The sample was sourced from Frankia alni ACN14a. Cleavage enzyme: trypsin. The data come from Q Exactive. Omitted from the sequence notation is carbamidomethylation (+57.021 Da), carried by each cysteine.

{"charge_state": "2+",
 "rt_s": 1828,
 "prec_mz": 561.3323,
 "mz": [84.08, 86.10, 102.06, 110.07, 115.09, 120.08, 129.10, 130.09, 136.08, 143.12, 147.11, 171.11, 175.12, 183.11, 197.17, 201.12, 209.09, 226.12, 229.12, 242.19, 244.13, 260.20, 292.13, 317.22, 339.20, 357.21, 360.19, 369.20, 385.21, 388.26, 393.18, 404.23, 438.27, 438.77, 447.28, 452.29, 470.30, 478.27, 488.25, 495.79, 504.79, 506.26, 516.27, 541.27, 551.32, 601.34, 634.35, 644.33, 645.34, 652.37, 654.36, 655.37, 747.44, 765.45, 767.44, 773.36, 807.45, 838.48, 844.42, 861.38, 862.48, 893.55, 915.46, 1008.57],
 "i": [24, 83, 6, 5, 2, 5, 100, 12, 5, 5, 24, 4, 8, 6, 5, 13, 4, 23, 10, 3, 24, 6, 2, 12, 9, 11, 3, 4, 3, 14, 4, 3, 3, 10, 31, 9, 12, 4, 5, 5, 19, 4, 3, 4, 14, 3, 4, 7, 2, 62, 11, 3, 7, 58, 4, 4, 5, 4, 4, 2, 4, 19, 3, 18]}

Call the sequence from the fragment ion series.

From precursor m/z 561.3323 and charge 2+, the neutral mass comes to 1120.650 Da.

From the C-terminus, the y series, with water plus one proton (19.018) as its origin:
y1 147.11: +128.09 = K
y2 260.20: +113.09 = L/I
y3 317.22: +57.02 = G
y4 388.26: +71.04 = A
y5 551.32: +163.06 = Y
y6 652.37: +101.05 = T
y7 765.45: +113.08 = L/I
y8 893.55: +128.10 = K
y9 1008.57: +115.02 = D
MH+ exceeds the last y ion by 113.09, corresponding to L/I

For the b series, read from the N-terminus and start from a proton (1.007):
b2 229.12: +228.11 = a gap consistent with D + L/I, or E + V, or M + P
b3 357.21: +128.09 = K
b4 470.30: +113.09 = L/I

Matched peptide: IDKLTYAGLK. Calculated mass: 1120.649 Da. Note that the steps do not separate L from I.

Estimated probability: 99%
Peaks accounted for:
mz,ion
84.08,imm(K-NH3)
86.10,imm(L/I)
129.10,y1-H2O
130.09,y1-NH3
136.08,imm(Y)
143.12,internal GL-CO
147.11,y1
171.11,internal GL
201.12,a2
229.12,b2
242.19,y2-H2O
244.13,internal DK
260.20,y2
292.13,internal YAG
317.22,y3
339.20,b3-H2O
357.21,b3
388.26,y4
393.18,internal TYAG
438.27,y8-H2O++
438.77,y8-NH3++
447.28,y8++
452.29,b4-H2O
470.30,b4
495.79,y9-H2O++
504.79,y9++
551.32,y5
634.35,y6-H2O
652.37,y6
747.44,y7-H2O
765.45,y7
893.55,y8
1008.57,y9
Probably mixed in: TGRPEIIAAEGAFHGR, 3+, precursor 561.30. Ions: y1 175.12, y3 369.20, y4 516.27, b5 541.27, y6 644.33, b6 654.36, b7 767.44, y7 773.36, b8 838.48